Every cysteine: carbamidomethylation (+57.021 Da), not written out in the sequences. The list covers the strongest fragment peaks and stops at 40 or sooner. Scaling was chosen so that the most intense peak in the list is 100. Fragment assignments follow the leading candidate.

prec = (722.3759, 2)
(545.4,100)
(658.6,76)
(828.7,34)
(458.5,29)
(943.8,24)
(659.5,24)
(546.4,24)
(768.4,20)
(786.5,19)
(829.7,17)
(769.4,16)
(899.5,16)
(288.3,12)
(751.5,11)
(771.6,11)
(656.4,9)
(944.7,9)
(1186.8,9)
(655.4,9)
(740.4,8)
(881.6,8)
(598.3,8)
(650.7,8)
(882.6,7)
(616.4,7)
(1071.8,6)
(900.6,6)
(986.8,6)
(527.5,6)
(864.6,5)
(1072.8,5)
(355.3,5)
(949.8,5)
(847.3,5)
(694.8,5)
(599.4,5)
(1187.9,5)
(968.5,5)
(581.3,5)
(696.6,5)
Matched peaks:
288.3	y2+ +LR
458.5	y4+ +GI
545.4	y5+ +S
658.6	y6+ +I
771.6	y7+ +L
828.7	y8+ +G
943.8	y9+ +D
1071.8	y10+ +Q
1186.8	y11+ +D
616.4	b5+
786.5	b7+ +GL
899.5	b8+ +I
986.8	b9+ +S
527.5	y5-H2O+
355.3	b3-H2O+
598.3	b5-H2O+
655.4	b6-H2O+
656.4	b6-NH3+
768.4	b7-H2O+
881.6	b8-H2O+
968.5	b9-H2O+
546.4	y5+ isotope
659.5	y6+ isotope
829.7	y8+ isotope
900.6	b8+ isotope
944.7	y9+ isotope
1072.8	y10+ isotope
1187.9	y11+ isotope
Proposed sequence: [Acetyl]-TNDQDGLISGILR
Chance of being right: 75%
Observed mass: 1442.737 Da

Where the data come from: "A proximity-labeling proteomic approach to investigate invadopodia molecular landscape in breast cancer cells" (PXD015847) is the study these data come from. The sample derives from Homo sapiens. Experimental condition: strain: MDA-MB-231; material: cells; extract: avidin pulldown of biotinylated proteins. The enzyme used for digestion was trypsin. MS/MS acquired on LTQ Orbitrap Velos. Low-resolution MS/MS; allow 0.5 m/z on fragment masses.